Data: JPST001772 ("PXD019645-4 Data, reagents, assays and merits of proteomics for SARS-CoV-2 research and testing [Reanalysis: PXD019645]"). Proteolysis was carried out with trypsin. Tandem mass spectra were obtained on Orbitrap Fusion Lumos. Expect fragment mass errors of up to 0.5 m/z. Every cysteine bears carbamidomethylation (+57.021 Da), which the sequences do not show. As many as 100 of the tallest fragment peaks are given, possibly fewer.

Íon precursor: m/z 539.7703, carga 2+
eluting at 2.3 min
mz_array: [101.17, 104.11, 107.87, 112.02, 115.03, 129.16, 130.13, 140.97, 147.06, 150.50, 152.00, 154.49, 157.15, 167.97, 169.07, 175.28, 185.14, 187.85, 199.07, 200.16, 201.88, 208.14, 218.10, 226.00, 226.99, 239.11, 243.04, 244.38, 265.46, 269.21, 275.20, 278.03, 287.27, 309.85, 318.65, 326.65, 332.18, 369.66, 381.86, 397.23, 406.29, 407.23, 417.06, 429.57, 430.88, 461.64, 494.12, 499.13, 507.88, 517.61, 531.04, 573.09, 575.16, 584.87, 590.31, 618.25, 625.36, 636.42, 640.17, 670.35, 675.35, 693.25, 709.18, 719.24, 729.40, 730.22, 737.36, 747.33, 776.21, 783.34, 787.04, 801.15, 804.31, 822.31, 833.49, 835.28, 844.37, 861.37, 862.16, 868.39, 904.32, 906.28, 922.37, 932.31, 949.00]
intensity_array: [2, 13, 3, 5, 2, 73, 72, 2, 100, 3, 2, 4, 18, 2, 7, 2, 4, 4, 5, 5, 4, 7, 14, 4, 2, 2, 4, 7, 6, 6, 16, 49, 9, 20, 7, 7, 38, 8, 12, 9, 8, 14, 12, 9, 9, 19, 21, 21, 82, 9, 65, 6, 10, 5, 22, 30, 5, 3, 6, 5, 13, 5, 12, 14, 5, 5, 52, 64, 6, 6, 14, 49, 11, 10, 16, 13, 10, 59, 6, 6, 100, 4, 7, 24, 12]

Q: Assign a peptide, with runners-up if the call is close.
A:
- RSCTLEGGAK 99%

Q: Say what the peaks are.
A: a1 or y1-H2O = 129.16, y1 = 147.06, y2 = 218.10, y3 = 275.20, b5²⁺ = 309.85, y4 = 332.18, y9²⁺ = 461.64, prec-H2O²⁺ = 531.04, a5 = 590.31, b5 = 618.25, y7 = 675.35, b6-H2O = 729.40, b6-NH3 = 730.22, b6 = 747.33, b7 = 804.31, y8 = 835.28, b8-NH3 = 844.37, b8 = 861.37, y9 = 922.37, b9 = 932.31

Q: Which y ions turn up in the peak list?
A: y1, y2, y3, y4, y7, y8 and y9.

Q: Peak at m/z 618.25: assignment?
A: At m/z 618.25: b5, corresponding to the first 5 residues (RSCTL), charge 1+.

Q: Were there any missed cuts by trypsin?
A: Yes: after R1 (1 in all).

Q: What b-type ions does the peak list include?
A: b5, b6, b7, b8 and b9.